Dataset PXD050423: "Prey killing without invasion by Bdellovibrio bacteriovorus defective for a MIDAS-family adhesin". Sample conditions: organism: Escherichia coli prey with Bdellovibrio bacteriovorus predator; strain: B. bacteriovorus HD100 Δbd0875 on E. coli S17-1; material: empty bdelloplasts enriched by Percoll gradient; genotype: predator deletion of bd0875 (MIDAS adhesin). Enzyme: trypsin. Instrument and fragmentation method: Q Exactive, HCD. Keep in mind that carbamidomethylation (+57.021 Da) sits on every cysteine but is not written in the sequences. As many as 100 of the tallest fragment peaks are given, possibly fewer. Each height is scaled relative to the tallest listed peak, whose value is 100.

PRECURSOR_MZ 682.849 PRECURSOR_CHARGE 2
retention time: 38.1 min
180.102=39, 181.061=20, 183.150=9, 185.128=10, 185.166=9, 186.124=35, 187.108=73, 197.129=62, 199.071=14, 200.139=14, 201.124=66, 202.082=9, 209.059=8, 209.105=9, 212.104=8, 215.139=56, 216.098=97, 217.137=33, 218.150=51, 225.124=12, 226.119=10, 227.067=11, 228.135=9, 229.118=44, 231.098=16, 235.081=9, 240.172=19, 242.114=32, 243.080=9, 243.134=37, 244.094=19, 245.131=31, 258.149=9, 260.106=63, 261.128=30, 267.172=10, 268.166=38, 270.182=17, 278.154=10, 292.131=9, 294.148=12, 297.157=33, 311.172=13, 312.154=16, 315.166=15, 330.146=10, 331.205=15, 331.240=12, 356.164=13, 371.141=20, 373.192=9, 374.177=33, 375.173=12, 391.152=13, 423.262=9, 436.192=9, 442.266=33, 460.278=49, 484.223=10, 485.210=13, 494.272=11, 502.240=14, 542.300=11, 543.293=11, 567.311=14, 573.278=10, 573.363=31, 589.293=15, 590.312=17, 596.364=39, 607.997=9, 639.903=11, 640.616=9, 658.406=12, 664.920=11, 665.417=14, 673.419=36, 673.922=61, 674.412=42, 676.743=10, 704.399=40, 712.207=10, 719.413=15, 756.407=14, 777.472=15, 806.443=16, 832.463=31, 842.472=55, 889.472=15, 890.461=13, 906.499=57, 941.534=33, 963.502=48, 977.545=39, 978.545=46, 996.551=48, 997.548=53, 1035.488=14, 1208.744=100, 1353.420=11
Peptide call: SVSQMQMIEIAK
ID confidence: high, 99%
Alternative assignments: n/a
Modifications: none
Calculated monoisotopic mass: 1363.6840 Da
Share of listed intensity explained: 18%
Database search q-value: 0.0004
Observed mass: 1363.683 Da
Order not shown by the fragments: S1-V2, S3-Q4, E9-I10, A11-K12
Matched peaks:
187.108 b2
200.139 y2-18
201.124 y2-17
218.150 y2
442.266 y4-18
460.278 y4
573.363 y5
704.399 y6
832.463 y7
963.502 y8